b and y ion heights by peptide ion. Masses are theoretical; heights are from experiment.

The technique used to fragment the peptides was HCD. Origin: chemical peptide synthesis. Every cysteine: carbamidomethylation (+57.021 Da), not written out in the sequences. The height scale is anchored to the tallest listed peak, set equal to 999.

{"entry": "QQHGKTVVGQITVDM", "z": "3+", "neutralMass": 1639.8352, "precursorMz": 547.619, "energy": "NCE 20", "masses": [878.48,746.40,688.89,639.35,588.83,532.29,439.75,364.15,265.09,150.06], "heights": [41,999,449,360,248,103,35,47,823,560], "annotation": ["b8","b14^2","b13^2","b12^2","b11^2","b10^2","b8^2","y3","y2","y1"]}

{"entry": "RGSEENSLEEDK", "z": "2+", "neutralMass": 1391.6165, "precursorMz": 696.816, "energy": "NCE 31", "masses": [1246.52,1131.49,1002.45,873.41,834.38,760.32,673.29,633.31,559.25,520.22,437.21,391.18,380.66,262.14,147.11], "heights": [703,714,943,925,118,384,118,148,155,279,123,503,135,999,638], "annotation": ["b11","b10","b9","b8","y7","b7","b6","y5","b5","y4","b8^2","y3","b7^2","y2","y1"]}

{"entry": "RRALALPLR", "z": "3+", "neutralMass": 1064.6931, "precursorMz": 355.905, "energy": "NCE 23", "masses": [753.50,682.46,569.38,498.34,455.30,446.30,389.76,385.26,341.73,341.23,288.20,284.69,249.67,249.17,193.13,192.63,175.12,157.11], "heights": [84,80,111,156,255,967,275,999,169,683,112,94,66,57,272,78,631,89], "annotation": ["y7","y6","y5","y4","y8^2","b8^2","b7^2","y3","y6^2","b6^2","y2","b5^2","y4^2","b4^2","y3^2","b3^2","y1","b2^2"]}

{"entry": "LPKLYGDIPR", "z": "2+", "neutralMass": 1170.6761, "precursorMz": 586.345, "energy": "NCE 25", "masses": [1058.60,961.55,900.52,833.45,787.43,720.37,672.41,615.39,557.30,529.80,500.28,481.28,452.32,385.26,339.24,272.17,211.14,175.12], "heights": [48,218,31,364,150,439,14,113,193,999,22,823,239,212,172,66,119,20], "annotation": ["y9","y8","b8","y7","b7","y6","b6","b5","y5","y9^2","y4","y8^2","b4","y3","b3","y2","b2","y1"]}

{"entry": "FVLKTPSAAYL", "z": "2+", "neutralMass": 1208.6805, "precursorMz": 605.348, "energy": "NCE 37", "masses": [1078.59,963.55,915.53,850.47,844.49,773.46,722.37,621.32,589.37,488.32,422.75,387.23,360.23,295.17,247.14,132.10], "heights": [45,154,476,80,383,95,79,218,403,134,54,27,149,999,770,407], "annotation": ["b10","y9","b9","y8","b8","b7","y7","y6","b5","b4","b8^2","b7^2","b3","y2","b2","y1"]}

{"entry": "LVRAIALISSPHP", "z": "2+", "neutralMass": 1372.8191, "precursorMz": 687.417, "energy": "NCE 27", "masses": [1258.76,1121.70,1024.65,937.62,850.59,821.45,737.50,637.33,629.89,524.25,437.21,425.80,369.26,369.26,350.18,253.13,116.07], "heights": [27,14,198,47,73,22,59,30,999,55,27,49,32,32,112,46,50], "annotation": ["b12","b11","b10","b9","b8","y8","b7","y6","b12^2","y5","y4","b8^2","b3","b7^2","y3","y2","y1"]}

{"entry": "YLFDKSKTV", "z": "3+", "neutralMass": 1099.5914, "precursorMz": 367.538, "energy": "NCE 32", "masses": [824.45,677.38,562.36,469.27,434.26,412.73,347.23,339.20,281.68,277.15,219.13,118.09], "heights": [487,999,752,123,469,564,339,298,157,208,570,700], "annotation": ["y7","y6","y5","y8^2","y4","y7^2","y3","y6^2","y5^2","b2","y2","y1"]}

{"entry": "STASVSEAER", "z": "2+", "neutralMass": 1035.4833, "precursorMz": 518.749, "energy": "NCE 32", "masses": [848.41,777.37,690.34,591.27,504.24,375.20,189.09,175.12], "heights": [917,891,466,999,213,187,376,869], "annotation": ["y8","y7","y6","y5","y4","y3","b2","y1"]}

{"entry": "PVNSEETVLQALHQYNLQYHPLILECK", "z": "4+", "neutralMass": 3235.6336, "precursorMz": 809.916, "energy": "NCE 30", "masses": [1191.13,1172.61,1097.55,1070.55,1014.18,1009.55,978.49,977.51,976.16,969.49,912.45,904.14,872.49,856.40,855.43,845.93,827.44,662.35,549.27,527.25,436.19,311.17,307.14,197.13,147.11], "heights": [215,123,100,119,347,252,373,99,192,108,78,119,999,161,84,123,117,112,323,102,98,420,684,865,296], "annotation": ["y19^2","y9","b10","y17^2","y25^3","y8","y15^2","b25^3","y24^3","b9","b16^2","y22^3","y7","b8","b15^2","y13^2","y20^3","y5","y4","b5","y3","b3","y2","b2","y1"]}

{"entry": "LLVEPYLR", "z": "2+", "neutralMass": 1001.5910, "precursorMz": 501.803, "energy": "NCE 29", "masses": [889.51,776.43,677.36,548.32,445.26,326.24,288.20,274.66,227.18,175.12], "heights": [150,999,423,625,53,103,51,110,814,211], "annotation": ["y7","y6","y5","y4","y7^2","b3","y2","y4^2","b2","y1"]}

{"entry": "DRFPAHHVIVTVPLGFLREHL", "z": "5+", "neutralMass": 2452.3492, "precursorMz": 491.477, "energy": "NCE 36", "masses": [1081.62,984.56,871.48,861.41,814.46,724.35,667.39,637.34,590.85,586.82,554.30,541.31,537.29,492.78,480.74,436.24,431.21,425.23,407.73,362.68,361.21,358.53,272.14,269.16,132.10], "heights": [24,96,316,35,55,198,87,103,31,307,38,922,589,284,999,284,785,102,23,22,470,17,14,86,306], "annotation": ["y9","y8","y7","b7","y6","b6","y5","b11^2","y10^2","b10^2","y4","y9^2","b9^2","y8^2","b8^2","y7^2","b7^2","b11^3","y6^2","b6^2","y9^3","b9^3","b2","y2","y1"]}

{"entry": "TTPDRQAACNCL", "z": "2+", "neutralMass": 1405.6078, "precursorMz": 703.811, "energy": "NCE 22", "masses": [1204.52,1115.49,1001.45,841.42,770.38,638.26,637.24,602.76,566.21,406.18,292.13,203.10], "heights": [232,55,130,145,78,213,80,999,87,80,73,103], "annotation": ["y10","b10","b9","b8","b7","b11^2","y5","y10^2","y4","y3","y2","b2"]}